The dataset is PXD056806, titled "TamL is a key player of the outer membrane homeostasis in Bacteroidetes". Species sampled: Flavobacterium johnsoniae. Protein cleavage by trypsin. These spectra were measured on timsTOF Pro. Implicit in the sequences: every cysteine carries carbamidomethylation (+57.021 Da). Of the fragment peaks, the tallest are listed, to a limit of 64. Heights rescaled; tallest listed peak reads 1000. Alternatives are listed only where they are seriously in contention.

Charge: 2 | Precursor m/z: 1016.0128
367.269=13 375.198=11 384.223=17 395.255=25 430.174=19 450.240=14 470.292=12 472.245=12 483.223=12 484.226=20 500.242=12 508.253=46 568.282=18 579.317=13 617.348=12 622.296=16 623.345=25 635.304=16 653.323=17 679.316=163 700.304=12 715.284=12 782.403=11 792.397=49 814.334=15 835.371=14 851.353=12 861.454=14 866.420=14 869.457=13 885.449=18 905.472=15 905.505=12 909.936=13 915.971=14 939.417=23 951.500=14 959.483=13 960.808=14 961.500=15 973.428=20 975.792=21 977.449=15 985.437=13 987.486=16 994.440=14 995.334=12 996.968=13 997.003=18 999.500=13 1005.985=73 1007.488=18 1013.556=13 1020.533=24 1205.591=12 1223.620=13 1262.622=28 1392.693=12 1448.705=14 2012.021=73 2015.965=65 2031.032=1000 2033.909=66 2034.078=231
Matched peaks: 395.255 is b4-H2O, 470.292 is b5, 508.253 is y4, 622.296 is y5, 623.345 is b7-H2O, 679.316 is y6, 792.397 is y7, 866.420 is y16++, 905.472 is y8, 909.936 is y17++, 959.483 is y18++, 1007.488 is p-NH3++, 1262.622 is y11, 1392.693 is b14-NH3
Sequence: LVSLGNGQNENIIGNTMTR
Chance of being right: 0.99
Other contenders: none
Modified residues: none
Chemical formula: C83H143N27O30S
Monoisotopic mass: 2030.0215 Da
Precursor mass error: -5.1 ppm
Cleavages seen: 10 of 18
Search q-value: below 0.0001
Order not fixed by the main ion series: L4-G5, N6-Q8, N9-N11, T16-R19